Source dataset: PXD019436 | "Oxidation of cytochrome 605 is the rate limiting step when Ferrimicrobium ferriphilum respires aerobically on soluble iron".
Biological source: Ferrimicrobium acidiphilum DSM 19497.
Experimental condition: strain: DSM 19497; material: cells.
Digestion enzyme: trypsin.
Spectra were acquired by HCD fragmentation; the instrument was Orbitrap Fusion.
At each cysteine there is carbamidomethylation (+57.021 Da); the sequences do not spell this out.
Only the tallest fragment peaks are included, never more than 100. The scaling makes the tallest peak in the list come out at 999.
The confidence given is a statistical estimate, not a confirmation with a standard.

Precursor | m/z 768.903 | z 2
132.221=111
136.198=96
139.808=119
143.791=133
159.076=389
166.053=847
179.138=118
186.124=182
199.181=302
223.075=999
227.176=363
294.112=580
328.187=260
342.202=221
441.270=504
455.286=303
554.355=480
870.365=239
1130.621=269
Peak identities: {"159.076": "y2-CH4SO", "166.053": "y1", "199.181": "a2", "223.075": "y2", "227.176": "b2", "294.112": "y3", "328.187": "int(IVD)", "342.202": "int(DLL)", "441.270": "b4", "554.355": "b5", "870.365": "y8"}
Proposed peptides:
* LIVDLLYENGLAGM(ox) | 0.99
Elemental formula: C69H113N15O22S
Share of listed intensity explained: 80%
Backbone bonds with an ion: 7 of 13
Residues whose order the peaks leave open: V3-D4, Y7-L11